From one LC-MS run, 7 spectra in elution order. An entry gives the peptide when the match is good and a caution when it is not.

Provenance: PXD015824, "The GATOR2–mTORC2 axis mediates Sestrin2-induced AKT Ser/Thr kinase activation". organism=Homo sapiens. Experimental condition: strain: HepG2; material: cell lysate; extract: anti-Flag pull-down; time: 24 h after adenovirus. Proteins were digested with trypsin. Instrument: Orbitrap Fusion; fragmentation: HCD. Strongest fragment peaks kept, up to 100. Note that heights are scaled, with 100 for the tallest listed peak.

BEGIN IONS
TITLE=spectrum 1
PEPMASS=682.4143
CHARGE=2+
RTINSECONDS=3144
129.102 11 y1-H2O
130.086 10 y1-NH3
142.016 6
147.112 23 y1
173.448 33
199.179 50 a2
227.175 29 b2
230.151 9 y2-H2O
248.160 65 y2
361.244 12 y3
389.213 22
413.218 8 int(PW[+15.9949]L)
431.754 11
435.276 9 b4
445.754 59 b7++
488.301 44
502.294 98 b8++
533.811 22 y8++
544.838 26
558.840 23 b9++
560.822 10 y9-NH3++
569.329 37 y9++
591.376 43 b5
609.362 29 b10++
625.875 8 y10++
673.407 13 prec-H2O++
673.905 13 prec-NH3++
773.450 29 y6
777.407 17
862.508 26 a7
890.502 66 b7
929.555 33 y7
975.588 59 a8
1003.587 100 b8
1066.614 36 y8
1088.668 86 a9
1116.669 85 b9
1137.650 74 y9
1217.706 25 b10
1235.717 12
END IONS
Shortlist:
1) LLAHRPW[+15.9949]LITK 55%
2) LLAHRP[+15.9949]WLITK 20%
3) another sequence or form 25%
Same sequence; the site is what is uncertain.
Neutral mass: 1362.814 Da

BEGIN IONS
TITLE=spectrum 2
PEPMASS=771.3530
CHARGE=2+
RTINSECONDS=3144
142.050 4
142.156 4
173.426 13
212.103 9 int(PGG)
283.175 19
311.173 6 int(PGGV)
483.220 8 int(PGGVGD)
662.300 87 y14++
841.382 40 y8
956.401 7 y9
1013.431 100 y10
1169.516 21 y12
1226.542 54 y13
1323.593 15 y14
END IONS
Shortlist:
1) FAPGGVGDS[-18.0106]GPGEEQR 15%
2) FAPGGVGDSGPGE[-18.0106]EQR 10%
3) FAPGGVGDSGPGEE[-18.0106]QR 10%
4) another sequence or form 65%
Same sequence; the site is what is uncertain.
Neutral mass: 1540.691 Da

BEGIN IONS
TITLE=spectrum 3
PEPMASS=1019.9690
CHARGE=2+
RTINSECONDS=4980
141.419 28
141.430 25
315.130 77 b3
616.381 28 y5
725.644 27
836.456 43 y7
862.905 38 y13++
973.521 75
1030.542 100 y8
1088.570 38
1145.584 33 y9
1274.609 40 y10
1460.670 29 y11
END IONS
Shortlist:
1) AQDYTWEDH[+57.0215]GYSLIQR 35%
2) another sequence or form 65%
Neutral mass: 2037.923 Da

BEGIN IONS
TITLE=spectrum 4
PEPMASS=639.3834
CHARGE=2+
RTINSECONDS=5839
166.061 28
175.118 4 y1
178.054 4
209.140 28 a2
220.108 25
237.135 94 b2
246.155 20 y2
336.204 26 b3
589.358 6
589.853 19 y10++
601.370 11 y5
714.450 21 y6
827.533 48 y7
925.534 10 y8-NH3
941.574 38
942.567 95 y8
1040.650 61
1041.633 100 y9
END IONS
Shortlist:
1) VHVN[+0.9840]LLLIEAR 50%
2) VHVN[+0.9840]LLLLEAR 50%
Leucine and isoleucine cannot be told apart here.
Neutral mass: 1276.752 Da

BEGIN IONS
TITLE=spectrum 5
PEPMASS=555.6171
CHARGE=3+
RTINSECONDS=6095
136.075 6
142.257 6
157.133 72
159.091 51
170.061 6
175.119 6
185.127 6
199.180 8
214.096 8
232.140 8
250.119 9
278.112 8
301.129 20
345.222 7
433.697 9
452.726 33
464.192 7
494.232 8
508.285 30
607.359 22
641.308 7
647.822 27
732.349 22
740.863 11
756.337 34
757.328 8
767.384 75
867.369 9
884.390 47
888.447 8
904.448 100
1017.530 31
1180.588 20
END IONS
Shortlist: no confident match
Neutral mass: 1663.829 Da

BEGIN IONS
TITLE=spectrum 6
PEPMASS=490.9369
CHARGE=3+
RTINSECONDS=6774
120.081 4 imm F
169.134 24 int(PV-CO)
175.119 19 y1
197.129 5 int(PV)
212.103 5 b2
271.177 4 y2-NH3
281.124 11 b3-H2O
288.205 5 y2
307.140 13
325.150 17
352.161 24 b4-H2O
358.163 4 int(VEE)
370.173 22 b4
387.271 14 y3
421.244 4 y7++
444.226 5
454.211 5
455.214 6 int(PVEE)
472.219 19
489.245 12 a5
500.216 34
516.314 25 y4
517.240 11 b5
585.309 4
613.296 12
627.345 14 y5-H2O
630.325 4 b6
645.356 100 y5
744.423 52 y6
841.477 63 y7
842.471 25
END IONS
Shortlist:
1) [+57.0215]-GPSAFIPVEEVLR 70%
2) another sequence or form 30%
Neutral mass: 1469.789 Da

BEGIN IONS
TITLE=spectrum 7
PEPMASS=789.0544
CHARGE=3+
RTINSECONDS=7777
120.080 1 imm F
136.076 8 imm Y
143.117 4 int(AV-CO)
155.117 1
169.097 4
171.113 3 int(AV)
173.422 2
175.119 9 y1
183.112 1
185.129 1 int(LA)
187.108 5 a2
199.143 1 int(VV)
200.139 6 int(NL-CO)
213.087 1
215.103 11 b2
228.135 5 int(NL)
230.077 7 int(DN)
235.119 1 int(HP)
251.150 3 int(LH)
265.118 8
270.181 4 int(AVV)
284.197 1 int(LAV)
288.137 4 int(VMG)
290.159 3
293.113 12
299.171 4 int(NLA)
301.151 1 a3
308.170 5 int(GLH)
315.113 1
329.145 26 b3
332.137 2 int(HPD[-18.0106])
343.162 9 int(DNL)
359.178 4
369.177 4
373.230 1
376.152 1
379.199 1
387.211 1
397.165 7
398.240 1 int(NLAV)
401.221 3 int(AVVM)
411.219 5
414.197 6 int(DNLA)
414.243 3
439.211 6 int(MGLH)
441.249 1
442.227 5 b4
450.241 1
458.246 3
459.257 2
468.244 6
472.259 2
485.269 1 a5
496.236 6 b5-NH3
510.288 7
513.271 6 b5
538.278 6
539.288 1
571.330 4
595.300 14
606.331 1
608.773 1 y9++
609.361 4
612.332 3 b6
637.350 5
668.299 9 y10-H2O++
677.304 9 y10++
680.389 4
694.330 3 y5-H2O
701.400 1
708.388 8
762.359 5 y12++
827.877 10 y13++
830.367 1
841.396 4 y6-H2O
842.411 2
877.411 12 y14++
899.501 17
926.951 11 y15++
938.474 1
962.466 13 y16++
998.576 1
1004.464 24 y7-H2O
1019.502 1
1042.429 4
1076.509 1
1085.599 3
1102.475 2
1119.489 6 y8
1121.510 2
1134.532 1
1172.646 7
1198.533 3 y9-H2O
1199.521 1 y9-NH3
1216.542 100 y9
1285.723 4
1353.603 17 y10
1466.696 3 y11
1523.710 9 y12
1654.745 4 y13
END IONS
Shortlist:
1) VDNLAVVMGLHPD[-18.0106]YFTSFW[+15.9949]R 40%
2) another sequence or form 60%
Neutral mass: 2364.141 Da